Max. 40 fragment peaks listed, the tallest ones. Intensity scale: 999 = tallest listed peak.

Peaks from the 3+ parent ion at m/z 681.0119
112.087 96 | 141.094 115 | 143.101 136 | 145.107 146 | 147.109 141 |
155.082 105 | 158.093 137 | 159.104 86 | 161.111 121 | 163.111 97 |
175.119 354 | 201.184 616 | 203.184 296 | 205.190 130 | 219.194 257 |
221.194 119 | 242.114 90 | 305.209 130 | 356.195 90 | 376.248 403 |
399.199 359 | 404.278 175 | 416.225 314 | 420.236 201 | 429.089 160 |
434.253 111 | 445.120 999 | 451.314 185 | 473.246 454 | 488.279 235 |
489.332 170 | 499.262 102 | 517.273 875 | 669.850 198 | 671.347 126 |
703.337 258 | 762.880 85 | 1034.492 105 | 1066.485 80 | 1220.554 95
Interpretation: (+304.21)-ALSRQDTFDADTPGSR - 0.90
Mods: an iTRAQ 8-plex tag on the N-terminus
Mass error: -2.0 ppm
Share of listed intensity explained: 43%
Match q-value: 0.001
Stretches of unproven order: S3-D6, T7-D9, A10-D11, P13-S15
Matched peaks:
112.087 96 (imm(R-NH3)) | 141.094 115 (?) | 143.101 136 (?) | 145.107 146 (?) | 147.109 141 (?) |
155.082 105 (?) | 158.093 137 (y_1-NH3) | 159.104 86 (?) | 161.111 121 (?) | 163.111 97 (?) |
175.119 354 (y_1) | 201.184 616 (?) | 203.184 296 (?) | 205.190 130 (?) | 219.194 257 (?) |
221.194 119 (?) | 242.114 90 (int. PGS) | 305.209 130 (whole tag) | 356.195 90 (?) | 376.248 403 (b_1) |
399.199 359 (y_4-NH3) | 404.278 175 (?) | 416.225 314 (y_4) | 420.236 201 (?) | 429.089 160 (?) |
434.253 111 (?) | 445.120 999 (?) | 451.314 185 (?) | 473.246 454 (?) | 488.279 235 (b_6++) |
489.332 170 (b_2) | 499.262 102 (y_5-H2O) | 517.273 875 (y_5) | 669.850 198 (b_9++) | 671.347 126 (?) |
703.337 258 (y_7) | 762.880 85 (b_11++) | 1034.492 105 (?) | 1066.485 80 (y_10) | 1220.554 95 (?)

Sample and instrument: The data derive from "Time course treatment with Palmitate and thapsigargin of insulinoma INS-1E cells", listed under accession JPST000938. The analysed material came from Rattus rattus. Sample conditions: material: INS-1E insulinoma cells; strain: INS-1E. The protein sample was treated with trypsin for digestion. These are HCD spectra acquired on LTQ Orbitrap Velos.